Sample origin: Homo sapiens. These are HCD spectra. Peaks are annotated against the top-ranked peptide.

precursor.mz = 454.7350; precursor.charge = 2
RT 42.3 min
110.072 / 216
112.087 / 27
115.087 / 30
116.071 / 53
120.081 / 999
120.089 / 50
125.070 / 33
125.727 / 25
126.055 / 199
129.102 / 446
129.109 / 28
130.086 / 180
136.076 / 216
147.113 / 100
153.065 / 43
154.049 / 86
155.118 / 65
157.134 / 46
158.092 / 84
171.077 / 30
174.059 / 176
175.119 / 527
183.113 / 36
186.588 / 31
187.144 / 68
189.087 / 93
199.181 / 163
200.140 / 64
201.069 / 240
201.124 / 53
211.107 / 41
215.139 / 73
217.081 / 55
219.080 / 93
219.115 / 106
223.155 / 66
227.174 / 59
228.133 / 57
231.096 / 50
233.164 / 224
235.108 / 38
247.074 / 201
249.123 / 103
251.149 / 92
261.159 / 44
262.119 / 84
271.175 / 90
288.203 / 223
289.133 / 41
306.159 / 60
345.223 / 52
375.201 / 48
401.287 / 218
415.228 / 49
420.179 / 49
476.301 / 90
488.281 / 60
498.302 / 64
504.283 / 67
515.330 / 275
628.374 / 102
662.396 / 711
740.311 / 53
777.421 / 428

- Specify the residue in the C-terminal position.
  Arginine [R].

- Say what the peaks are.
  [(175.12, "y1 +R"), (288.20, "y2 +I"), (401.29, "y3 +I"), (515.33, "y4 +N"), (662.40, "y5 +F"), (777.42, "y6 +D"), (247.07, "b2 +MD"), (158.09, "y1-NH3"), (271.18, "y2-NH3"), (498.30, "y4-NH3"), (219.08, "a2"), (199.18, "internal-II-CO"), (200.14, "internal-NI-CO"), (227.17, "internal-II"), (228.13, "internal-NI"), (262.12, "internal-FN"), (375.20, "internal-FNI"), (112.09, "immonium R-NH3"), (120.08, "immonium F")]

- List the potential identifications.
  MDFNIIR - very strong, 99%

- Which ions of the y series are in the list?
  y1, y2, y3, y4, y5 and y6.